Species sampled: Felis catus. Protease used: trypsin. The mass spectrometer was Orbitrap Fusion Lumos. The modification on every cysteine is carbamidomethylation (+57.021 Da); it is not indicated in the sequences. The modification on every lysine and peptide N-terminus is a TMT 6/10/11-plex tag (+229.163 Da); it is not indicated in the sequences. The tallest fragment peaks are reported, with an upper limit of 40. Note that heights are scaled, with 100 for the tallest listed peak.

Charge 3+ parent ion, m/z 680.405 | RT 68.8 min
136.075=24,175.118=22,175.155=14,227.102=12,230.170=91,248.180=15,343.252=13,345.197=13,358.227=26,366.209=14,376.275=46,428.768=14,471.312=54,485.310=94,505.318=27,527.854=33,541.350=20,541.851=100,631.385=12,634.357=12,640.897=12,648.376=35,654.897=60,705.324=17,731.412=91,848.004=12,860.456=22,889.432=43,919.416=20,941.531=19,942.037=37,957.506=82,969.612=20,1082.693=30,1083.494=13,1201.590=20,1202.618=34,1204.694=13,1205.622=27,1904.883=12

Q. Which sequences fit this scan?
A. DGKPLLPEPEEK
How sure: confident, 99%

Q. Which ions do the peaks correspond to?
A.
| m/z | ion |
|---|---|
| 376.275 | y1 |
| 505.318 | y2 |
| 634.357 | y3 |
| 731.412 | y4 |
| 366.209 | y4^2 |
| 860.456 | y5 |
| 957.506 | y6 |
| 848.004 | y11^2 |
| 345.197 | b1 |
| 428.768 | b4^2 |
| 969.612 | b5 |
| 485.310 | b5^2 |
| 1082.693 | b6 |
| 541.851 | b6^2 |
| 654.897 | b8^2 |
| 227.102 | int. PE |
| 230.170 | intact tag |

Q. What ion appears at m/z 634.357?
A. It is y3 at m/z 634.357: the last 3 residues (EEK), charge 1+.

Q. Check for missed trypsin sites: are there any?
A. None present.

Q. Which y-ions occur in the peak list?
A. y1, y2, y3, y4, y5, y6 and y11.